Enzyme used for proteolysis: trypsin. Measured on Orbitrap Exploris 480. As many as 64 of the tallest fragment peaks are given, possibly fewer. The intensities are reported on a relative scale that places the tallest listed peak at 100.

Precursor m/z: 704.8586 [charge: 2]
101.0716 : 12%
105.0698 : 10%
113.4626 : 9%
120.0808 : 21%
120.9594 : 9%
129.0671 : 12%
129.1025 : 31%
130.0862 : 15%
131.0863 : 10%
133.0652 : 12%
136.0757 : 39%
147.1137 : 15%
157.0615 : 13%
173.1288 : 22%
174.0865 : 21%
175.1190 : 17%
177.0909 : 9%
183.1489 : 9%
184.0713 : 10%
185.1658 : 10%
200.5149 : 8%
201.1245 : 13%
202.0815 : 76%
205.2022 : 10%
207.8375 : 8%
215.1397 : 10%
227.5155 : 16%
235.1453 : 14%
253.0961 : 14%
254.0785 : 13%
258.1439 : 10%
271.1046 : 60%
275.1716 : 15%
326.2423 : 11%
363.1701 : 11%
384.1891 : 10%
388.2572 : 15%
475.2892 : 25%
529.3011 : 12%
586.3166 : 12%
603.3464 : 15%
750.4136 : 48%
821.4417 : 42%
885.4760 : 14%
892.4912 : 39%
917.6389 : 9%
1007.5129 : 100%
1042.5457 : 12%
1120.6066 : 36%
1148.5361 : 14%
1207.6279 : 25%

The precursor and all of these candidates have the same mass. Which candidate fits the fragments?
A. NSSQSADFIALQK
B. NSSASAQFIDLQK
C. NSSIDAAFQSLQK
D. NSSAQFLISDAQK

Choose C, NSSIDAAFQSLQK. Matched b and y ions by option: 6 for A, 6 for B, 12 for C and 5 for D.

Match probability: 99%
Annotation: immonium Q at 101.0716, immonium F at 120.0808, y1-H2O at 129.1025, y1-NH3 at 130.0862, y1 at 147.1137, internal-SI-CO at 173.1288, a2 at 174.0865, b2-H2O at 184.0713, internal-SI at 201.1245, b2 at 202.0815, y2-NH3 at 258.1439, b3-H2O at 271.1046, y2 at 275.1716, b4-H2O at 384.1891, y3 at 388.2572, y4 at 475.2892, y5-NH3 at 586.3166, y5 at 603.3464, y6 at 750.4136, y7 at 821.4417, y8 at 892.4912, y9 at 1007.5129, y10 at 1120.6066, y11 at 1207.6279